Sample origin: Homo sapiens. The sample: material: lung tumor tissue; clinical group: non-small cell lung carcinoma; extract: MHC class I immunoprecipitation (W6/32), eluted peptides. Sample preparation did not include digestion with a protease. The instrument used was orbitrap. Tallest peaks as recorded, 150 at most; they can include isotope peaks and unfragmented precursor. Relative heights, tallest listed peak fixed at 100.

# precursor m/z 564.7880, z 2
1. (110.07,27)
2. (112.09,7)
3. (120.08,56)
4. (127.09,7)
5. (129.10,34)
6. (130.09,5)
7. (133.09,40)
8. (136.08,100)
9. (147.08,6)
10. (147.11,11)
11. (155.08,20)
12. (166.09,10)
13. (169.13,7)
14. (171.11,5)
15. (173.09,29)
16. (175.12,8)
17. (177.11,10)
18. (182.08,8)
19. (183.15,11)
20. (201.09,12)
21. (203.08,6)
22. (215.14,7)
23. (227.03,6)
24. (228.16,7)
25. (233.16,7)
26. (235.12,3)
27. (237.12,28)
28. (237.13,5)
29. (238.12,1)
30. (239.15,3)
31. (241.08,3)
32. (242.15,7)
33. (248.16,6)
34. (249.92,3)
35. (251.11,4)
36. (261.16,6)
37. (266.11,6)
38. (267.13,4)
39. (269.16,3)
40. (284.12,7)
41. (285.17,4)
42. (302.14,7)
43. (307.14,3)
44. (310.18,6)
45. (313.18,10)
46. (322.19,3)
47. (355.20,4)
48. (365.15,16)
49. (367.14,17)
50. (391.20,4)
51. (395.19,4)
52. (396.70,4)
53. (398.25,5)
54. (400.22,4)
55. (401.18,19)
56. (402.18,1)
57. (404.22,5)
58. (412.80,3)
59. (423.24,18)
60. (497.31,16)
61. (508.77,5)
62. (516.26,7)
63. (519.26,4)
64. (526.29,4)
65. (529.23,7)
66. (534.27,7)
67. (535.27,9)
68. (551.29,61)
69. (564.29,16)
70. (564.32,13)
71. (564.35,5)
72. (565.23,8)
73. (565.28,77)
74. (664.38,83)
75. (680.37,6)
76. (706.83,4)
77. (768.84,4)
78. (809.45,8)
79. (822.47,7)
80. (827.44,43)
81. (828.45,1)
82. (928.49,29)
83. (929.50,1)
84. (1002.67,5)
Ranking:
* EATYIQRTF (99%)
Elemental formula: C51H77N13O16 | Theoretical neutral mass: 1127.5611 Da | Mass error: +0.3 ppm | Explained intensity: 45% | Bond coverage: 7 of 8 | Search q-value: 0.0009 | Source protein: Phosphatidylinositol 4-phosphate 3-kinase C2 domain-containing subunit beta (PIK3C2B, O00750) | Location: 1398-1406 | Taxon: Homo sapiens | Residues whose order the peaks leave open: E1-A2
Fragment matches: 136.08 [imm. Y] | 664.38 [y5] | 551.29 [y4] | 120.08 [imm. F] | 827.44 [y6] | 173.09 [a2] | 928.49 [y7] | 423.24 [y3] | 201.09 [b2] | 166.09 [y1] | 112.09 [imm. R-NH3] | 302.14 [b3] | 534.27 [y4-NH3] | 284.12 [b3-H2O] | 242.15 [int IQ] | 398.25 [int IQR] | 285.17 [int QR] | 267.13 [y2] | 828.45 [y6 iso1] | 929.50 [y7 iso1]